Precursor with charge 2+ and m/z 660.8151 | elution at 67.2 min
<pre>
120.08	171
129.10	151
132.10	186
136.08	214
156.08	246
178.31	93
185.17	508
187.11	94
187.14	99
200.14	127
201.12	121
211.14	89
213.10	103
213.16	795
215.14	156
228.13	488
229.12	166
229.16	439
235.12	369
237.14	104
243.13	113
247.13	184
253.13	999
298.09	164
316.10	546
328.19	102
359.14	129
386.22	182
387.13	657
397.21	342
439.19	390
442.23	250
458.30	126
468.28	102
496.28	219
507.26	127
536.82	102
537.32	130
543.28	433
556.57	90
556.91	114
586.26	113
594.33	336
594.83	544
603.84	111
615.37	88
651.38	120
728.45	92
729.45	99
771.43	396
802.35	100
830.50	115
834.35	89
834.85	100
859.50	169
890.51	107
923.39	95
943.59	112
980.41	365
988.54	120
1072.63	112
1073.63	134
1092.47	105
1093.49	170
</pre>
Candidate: INIGSSYFPEHG
ID confidence: confident
Modifications: none | Formula: C60H85N15O19 | Calculated monoisotopic mass: 1319.6146 Da | Precursor mass error: +0.8 ppm | Intensity explained: 16% | Bond coverage: 6 of 11 | Protein: Multimerin-2 (MMRN2, Q9H8L6) | Location: 849-860 | Specificity: one end was not made by the enzyme
Peaks accounted for: 228.13 b2 | 439.19 y4 | 980.41 y9 | 136.08 imm(Y) | 120.08 imm(F) | 1093.49 y10 | 200.14 a2 | 586.26 y5 | 213.10 y2 | 923.39 y8

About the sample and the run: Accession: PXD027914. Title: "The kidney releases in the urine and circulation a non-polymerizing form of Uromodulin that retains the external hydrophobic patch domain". Sampled organism(s): Homo sapiens. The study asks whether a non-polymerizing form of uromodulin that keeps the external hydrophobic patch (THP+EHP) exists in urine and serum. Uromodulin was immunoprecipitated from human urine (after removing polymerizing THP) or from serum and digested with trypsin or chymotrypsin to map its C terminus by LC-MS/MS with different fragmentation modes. The sample: method: Orbitrap Fusion Lumos, chymotrypsin digest, EThcD. Protease for the digest: chymotrypsin. Fragmentation was done with HCD.